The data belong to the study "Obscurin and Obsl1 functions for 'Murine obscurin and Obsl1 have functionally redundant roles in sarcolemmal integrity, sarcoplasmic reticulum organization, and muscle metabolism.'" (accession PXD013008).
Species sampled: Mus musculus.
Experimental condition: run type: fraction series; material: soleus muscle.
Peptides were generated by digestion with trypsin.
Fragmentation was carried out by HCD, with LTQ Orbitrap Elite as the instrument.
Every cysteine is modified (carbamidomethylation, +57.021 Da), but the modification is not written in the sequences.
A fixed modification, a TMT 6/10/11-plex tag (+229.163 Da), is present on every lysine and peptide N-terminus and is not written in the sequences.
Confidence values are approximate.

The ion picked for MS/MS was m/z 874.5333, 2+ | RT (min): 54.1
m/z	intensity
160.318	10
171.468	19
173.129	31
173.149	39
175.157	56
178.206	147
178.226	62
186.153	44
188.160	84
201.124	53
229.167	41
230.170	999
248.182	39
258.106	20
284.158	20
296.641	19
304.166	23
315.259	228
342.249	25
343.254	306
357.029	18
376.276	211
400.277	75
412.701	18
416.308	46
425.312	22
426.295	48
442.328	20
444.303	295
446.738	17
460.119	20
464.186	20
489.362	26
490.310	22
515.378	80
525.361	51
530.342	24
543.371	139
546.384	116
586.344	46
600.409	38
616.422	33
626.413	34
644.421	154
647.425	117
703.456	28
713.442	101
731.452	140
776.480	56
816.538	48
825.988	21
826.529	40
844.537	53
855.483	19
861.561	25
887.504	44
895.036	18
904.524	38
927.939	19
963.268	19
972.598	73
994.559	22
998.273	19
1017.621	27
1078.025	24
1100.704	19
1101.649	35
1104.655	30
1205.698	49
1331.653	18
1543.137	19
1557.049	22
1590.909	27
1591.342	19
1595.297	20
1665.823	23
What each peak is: 376.276 y1 +K; 489.362 y2 +L; 546.384 y3 +G; 647.425 y4 +T; 776.480 y5 +E; 904.524 y6 +Q; 1017.621 y7 +L; 1104.655 y8 +S; 1205.698 y9 +T; 343.254 b1 +L; 444.303 b2 +T; 543.371 b3 +V; 644.421 b4 +T; 731.452 b5 +S; 844.537 b6 +L; 972.598 b7 +Q; 1101.649 b8 +E; 887.504 y6-NH3; 426.295 b2-H2O; 525.361 b3-H2O; 626.413 b4-H2O; 713.442 b5-H2O; 826.529 b6-H2O; 315.259 a1; 416.308 a2; 515.378 a3; 616.422 a4; 703.456 a5; 816.538 a6; 173.129 internal TV-CO; 201.124 internal TV; 230.170 intact tag
Best match: LTVTSLQETGLK
Estimated probability: 99%
Other candidates: none found
Modified residues: only the fixed ones
Theoretical neutral mass: 1747.0497 Da
Error: +1.3 ppm
Intensity explained: 74%
Cleavages seen: 11 of 11
Source protein: Filamin-C (Flnc, Q8VHX6)
Protein positions: 2412-2423
Precursor neutral mass: 1747.052 Da